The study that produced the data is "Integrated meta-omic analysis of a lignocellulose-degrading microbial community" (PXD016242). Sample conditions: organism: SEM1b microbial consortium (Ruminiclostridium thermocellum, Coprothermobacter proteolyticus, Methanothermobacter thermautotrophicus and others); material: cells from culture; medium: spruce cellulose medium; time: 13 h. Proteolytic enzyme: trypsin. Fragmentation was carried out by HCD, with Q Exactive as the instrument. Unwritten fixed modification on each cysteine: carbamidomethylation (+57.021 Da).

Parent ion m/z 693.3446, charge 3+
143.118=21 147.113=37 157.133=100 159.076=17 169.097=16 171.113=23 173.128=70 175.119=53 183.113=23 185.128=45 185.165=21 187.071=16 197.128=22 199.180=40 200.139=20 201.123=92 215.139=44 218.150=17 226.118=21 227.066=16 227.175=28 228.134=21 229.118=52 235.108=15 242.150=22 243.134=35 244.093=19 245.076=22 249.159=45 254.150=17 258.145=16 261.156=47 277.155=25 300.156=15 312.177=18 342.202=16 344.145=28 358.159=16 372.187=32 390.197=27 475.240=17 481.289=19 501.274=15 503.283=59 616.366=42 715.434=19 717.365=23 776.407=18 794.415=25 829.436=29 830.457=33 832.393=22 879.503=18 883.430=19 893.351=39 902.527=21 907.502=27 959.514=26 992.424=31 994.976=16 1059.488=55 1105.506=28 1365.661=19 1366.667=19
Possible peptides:
  LYEEDQDLLEDVIIENK (99%)
Calculated monoisotopic mass: 2077.0103 Da
Precursor error: +0.8 ppm
Intensity explained: 25%
Bonds covered: 9 of 16
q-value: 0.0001
Protein: Mg2 transporter protein CorA family protein (Cthe_2215, A3DHI8)
Location: 205-221
Order taken from the database: L1-Y2, E3-D7, L8-E10
Labelled peaks:
143.118=21(none) 147.113=37(y1) 157.133=100(none) 159.076=17(none) 169.097=16(none) 171.113=23(none) 173.128=70(none) 175.119=53(none) 183.113=23(none) 185.128=45(none) 185.165=21(none) 187.071=16(none) 197.128=22(none) 199.180=40(none) 200.139=20(none) 201.123=92(none) 215.139=44(none) 218.150=17(none) 226.118=21(none) 227.066=16(none) 227.175=28(none) 228.134=21(none) 229.118=52(none) 235.108=15(none) 242.150=22(none) 243.134=35(none) 244.093=19(none) 245.076=22(none) 249.159=45(a2) 254.150=17(none) 258.145=16(none) 261.156=47(y2) 277.155=25(b2) 300.156=15(none) 312.177=18(none) 342.202=16(internal DLL) 344.145=28(internal EDV) 358.159=16(internal LED) 372.187=32(y3-H2O) 390.197=27(y3) 475.240=17(none) 481.289=19(none) 501.274=15(none) 503.283=59(y4) 616.366=42(y5) 715.434=19(y6) 717.365=23(none) 776.407=18(none) 794.415=25(none) 829.436=29(none) 830.457=33(y7) 832.393=22(none) 879.503=18(none) 883.430=19(none) 893.351=39(b7) 902.527=21(none) 907.502=27(none) 959.514=26(none) 992.424=31(none) 994.976=16(none) 1059.488=55(none) 1105.506=28(none) 1365.661=19(none) 1366.667=19(none)